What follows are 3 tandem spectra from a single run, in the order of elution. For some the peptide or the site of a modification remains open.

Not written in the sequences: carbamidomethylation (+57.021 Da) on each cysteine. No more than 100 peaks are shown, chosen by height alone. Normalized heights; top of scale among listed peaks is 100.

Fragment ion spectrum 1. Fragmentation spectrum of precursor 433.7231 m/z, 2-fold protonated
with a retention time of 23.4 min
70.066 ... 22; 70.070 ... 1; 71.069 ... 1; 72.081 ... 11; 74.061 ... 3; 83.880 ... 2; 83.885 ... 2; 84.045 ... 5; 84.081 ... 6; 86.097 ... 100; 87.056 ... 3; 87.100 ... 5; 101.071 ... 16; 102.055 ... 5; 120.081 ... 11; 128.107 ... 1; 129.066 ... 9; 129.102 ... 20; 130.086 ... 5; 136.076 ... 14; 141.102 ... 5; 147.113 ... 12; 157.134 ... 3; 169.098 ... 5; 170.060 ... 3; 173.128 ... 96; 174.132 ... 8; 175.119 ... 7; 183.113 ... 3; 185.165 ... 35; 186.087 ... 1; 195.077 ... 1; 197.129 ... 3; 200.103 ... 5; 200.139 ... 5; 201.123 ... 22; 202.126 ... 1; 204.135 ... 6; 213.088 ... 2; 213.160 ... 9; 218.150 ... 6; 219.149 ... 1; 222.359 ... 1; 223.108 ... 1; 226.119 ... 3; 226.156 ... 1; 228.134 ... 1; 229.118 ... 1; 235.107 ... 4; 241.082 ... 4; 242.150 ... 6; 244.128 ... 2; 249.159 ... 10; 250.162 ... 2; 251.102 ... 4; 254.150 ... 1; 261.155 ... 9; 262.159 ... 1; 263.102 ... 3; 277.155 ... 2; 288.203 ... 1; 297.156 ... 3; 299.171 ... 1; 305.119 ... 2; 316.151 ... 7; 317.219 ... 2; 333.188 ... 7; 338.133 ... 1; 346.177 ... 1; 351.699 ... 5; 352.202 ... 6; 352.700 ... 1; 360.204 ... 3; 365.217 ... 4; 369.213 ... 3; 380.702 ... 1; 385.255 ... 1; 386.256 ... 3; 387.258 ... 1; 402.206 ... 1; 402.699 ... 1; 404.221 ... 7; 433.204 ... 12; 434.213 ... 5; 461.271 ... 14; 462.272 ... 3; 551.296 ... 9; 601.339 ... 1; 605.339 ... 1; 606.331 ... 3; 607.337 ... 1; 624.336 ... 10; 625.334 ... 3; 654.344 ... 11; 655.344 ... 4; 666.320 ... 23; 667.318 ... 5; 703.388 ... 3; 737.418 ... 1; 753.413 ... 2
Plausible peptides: {"SIDFAGTR": "55%"}
Ion assignments: 74.061 imm. T, 86.097 imm. L/I, 87.100 imm. L/I M+1, 101.071 internal-AG-28, 120.081 imm. F, 129.066 internal-AG, 173.128 a(2), 174.132 a(2) M+1, 175.119 y(1), 183.113 b(2)-18, 201.123 b(2), 202.126 b(2) M+1, 229.118 internal-ID, 235.107 internal-DF-28, 263.102 internal-DF, 316.151 b(3), 333.188 y(3), 404.221 y(4), 551.296 y(5), 666.320 y(6), 667.318 y(6) M+1

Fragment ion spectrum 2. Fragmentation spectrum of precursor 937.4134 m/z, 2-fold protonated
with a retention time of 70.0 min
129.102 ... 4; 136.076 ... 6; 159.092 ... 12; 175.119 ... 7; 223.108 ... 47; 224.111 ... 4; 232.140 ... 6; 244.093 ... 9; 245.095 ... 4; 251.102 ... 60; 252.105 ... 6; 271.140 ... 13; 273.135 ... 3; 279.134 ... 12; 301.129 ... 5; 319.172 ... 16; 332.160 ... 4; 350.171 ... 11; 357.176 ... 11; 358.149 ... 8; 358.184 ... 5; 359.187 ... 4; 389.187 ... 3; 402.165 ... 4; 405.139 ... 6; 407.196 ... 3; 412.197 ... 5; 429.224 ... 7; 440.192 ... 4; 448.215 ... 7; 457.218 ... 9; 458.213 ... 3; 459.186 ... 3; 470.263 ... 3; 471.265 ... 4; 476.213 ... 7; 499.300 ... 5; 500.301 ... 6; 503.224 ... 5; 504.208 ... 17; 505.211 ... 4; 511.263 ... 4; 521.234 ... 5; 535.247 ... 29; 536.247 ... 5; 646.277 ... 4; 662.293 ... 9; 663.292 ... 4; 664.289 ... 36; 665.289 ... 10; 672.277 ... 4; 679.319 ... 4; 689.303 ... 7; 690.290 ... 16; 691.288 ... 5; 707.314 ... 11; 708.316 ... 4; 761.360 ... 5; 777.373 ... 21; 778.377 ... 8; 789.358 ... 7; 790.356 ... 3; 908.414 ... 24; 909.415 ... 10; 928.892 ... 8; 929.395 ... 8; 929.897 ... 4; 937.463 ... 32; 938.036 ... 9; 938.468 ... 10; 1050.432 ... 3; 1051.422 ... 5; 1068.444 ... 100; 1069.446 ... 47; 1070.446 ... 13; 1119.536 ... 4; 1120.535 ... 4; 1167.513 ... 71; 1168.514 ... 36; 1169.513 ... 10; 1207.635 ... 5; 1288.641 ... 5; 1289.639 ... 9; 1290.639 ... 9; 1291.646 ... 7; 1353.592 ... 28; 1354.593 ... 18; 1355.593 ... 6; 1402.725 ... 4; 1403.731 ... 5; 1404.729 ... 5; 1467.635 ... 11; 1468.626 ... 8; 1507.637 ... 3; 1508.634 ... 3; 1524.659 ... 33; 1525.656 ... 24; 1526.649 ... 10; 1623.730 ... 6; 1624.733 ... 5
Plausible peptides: no confident match

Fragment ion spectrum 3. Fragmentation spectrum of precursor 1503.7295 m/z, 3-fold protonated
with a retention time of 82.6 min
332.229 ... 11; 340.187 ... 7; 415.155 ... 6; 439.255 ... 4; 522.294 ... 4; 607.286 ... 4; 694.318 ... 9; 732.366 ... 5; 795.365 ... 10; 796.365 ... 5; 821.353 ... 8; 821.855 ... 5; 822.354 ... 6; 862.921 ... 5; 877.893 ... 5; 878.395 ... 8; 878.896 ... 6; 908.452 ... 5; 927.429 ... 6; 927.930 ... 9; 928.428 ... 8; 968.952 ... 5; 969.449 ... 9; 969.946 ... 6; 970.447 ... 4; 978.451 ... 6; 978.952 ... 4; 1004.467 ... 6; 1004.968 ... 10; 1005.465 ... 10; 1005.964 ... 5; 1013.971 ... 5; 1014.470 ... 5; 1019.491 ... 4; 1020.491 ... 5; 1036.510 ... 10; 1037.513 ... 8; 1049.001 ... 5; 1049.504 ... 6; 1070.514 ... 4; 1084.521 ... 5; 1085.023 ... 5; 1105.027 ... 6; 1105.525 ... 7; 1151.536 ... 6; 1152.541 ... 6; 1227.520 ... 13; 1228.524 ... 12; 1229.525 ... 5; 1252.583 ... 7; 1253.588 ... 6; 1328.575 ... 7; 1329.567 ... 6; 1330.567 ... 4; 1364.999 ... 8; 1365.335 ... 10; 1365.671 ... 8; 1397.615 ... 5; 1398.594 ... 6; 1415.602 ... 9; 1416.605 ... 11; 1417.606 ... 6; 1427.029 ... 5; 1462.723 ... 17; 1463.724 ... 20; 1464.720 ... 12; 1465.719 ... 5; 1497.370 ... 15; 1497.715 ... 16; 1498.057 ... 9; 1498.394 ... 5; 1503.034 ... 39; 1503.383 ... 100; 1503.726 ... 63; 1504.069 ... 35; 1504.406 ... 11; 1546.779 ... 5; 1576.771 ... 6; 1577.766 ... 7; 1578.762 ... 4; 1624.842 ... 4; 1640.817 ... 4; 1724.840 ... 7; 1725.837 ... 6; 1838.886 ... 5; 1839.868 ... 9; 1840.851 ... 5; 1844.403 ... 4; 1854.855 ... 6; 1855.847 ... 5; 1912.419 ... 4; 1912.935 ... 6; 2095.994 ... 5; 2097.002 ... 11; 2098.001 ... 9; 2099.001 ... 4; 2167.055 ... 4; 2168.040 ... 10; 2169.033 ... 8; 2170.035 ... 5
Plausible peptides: not identified

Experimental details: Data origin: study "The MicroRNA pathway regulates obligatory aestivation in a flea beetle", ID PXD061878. Organism: Psylliodes chrysocephalus. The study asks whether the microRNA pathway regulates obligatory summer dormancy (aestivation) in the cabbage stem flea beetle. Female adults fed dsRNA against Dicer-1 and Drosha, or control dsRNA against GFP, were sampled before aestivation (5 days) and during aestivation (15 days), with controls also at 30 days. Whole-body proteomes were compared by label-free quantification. Experimental condition: material: whole body, adult females (pool of 4). Proteins were subjected to digestion with trypsin. Spectra were recorded on Q Exactive using HCD fragmentation.